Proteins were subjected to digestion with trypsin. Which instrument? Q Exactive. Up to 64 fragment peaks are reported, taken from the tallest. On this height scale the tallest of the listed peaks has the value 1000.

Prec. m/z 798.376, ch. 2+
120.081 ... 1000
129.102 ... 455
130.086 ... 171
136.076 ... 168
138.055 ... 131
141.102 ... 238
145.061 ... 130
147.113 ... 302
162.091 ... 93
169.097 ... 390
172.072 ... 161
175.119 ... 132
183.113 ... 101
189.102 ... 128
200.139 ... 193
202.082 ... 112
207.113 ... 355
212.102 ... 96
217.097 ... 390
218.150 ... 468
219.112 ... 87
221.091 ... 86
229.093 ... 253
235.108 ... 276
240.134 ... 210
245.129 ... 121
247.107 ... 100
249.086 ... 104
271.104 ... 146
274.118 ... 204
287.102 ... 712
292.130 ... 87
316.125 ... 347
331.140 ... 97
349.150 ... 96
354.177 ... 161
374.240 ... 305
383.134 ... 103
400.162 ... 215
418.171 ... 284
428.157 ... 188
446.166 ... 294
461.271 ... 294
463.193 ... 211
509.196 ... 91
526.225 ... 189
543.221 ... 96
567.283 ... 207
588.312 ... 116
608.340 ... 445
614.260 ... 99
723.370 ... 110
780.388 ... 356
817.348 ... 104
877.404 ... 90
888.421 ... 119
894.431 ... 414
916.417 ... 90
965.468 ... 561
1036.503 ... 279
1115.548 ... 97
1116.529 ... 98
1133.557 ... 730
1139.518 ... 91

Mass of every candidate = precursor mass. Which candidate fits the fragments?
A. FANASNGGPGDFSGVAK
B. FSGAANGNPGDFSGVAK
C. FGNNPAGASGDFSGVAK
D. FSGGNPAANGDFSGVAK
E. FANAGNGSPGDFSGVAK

Choice D, FSGGNPAANGDFSGVAK. Count the b and y ions that match: 8 for A, 9 for B, 7 for C, 16 for D and 8 for E.

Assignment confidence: 99%
Peak labels: Imm-F = 120.081; y1-H2O = 129.102; y1-NH3 = 130.086; internal-PA-CO = 141.102; internal-SG = 145.061; y1 = 147.113; internal-PA = 169.097; internal-GN = 172.072; y2-H2O = 200.139; internal-SGG = 202.082; a2 = 207.113; internal-NP = 212.102; b2-H2O = 217.097; y2 = 218.150; internal-GGN = 229.093; b2 = 235.108; internal-PAA = 240.134; b3-H2O = 274.118; b3 = 292.130; internal-SGGN = 316.125; b4-H2O = 331.140; b4 = 349.150; internal-NPAA = 354.177; y4 = 374.240; b5-NH3 = 446.166; y5 = 461.271; b5 = 463.193; internal-PAANGD = 526.225; b6-NH3 = 543.221; y12^2+ = 567.283; y6 = 608.340; b7-NH3 = 614.260; y7 = 723.370; y8 = 780.388; y9-NH3 = 877.404; y9 = 894.431; y10 = 965.468; y11 = 1036.503; y12-H2O = 1115.548; y12-NH3 = 1116.529; y12 = 1133.557